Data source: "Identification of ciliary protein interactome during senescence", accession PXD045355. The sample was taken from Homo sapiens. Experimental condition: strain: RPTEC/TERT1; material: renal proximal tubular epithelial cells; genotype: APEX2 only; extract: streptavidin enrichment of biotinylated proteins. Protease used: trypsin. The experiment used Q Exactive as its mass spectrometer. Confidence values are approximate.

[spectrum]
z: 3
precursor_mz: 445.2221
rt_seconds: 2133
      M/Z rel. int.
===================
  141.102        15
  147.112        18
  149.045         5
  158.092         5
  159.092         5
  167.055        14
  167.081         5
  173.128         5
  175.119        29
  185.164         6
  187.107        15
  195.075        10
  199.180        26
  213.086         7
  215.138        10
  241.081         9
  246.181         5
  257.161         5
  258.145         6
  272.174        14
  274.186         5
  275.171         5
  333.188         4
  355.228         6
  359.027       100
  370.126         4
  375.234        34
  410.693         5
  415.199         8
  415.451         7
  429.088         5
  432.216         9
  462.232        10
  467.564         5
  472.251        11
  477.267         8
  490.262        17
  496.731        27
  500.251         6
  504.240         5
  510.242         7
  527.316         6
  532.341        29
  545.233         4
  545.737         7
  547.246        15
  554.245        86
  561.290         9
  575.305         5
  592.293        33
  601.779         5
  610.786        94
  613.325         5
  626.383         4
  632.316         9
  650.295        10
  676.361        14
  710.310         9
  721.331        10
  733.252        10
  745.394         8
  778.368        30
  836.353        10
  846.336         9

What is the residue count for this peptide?
Residues: 11.

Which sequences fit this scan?
LLDRDAC[+57.0215]DTVR, probability 99%

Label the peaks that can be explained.
175.119: y1 +R | 274.186: y2 +V | 375.234: y3 +T | 490.262: y4 +D | 650.295: y5 +C[+57.0215] | 721.331: y6 +A | 836.353: y7 +D | 496.731: y8++ +R | 554.245: y9++ +D | 610.786: y10++ +L | 613.325: b5 | 158.092: y1-NH3 | 257.161: y2-NH3 | 472.251: y4-H2O | 545.737: y9-NH3++ | 601.779: y10-H2O++ | 199.180: a2

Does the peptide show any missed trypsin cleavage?
The count is 1, after R4.

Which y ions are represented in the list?
y1, y2, y3, y4, y5, y6, y7, y8, y9 and y10.

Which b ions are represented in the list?
b5.

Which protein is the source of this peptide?
Hsp70-binding protein 1 (HSPBP1, Q9NZL4), residues 195 to 205.